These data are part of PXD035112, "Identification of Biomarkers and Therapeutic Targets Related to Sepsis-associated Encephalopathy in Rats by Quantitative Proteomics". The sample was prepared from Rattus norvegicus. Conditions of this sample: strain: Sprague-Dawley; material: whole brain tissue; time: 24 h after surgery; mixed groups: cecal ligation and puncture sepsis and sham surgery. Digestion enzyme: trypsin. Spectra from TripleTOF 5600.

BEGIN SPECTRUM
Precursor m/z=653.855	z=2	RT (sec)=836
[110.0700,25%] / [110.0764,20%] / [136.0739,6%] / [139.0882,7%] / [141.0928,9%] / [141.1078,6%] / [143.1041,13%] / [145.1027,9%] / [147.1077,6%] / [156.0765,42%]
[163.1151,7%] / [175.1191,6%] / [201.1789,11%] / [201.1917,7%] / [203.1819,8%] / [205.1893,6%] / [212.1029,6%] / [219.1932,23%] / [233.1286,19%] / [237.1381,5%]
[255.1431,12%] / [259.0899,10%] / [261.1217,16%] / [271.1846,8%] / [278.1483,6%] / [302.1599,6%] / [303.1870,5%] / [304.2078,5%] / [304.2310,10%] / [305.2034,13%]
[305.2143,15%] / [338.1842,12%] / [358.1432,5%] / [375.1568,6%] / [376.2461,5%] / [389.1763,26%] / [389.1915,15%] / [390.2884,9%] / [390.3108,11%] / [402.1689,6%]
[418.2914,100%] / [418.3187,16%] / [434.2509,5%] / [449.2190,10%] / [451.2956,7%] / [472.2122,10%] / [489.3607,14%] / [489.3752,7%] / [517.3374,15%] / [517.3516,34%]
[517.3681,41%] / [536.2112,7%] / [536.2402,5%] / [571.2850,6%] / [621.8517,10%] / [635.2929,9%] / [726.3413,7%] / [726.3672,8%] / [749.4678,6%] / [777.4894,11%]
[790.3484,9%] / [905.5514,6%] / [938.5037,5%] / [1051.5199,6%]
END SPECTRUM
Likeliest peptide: [+304.2054]-LVPYQM[+15.9949]VH, 0.99
Theoretical neutral mass: 1305.7058 Da
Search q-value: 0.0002
What each peak is:
* 418.2914 = b1
* 156.0765 = y1
* 517.3681 = b2
* 110.0700 = immonium H
* 305.2143 = tag ion
* 255.1431 = y2
* 338.1842 = y3-CH4SO
* 777.4894 = b4
* 790.3484 = y6
* 489.3752 = a2
* 136.0739 = immonium Y
* 905.5514 = b5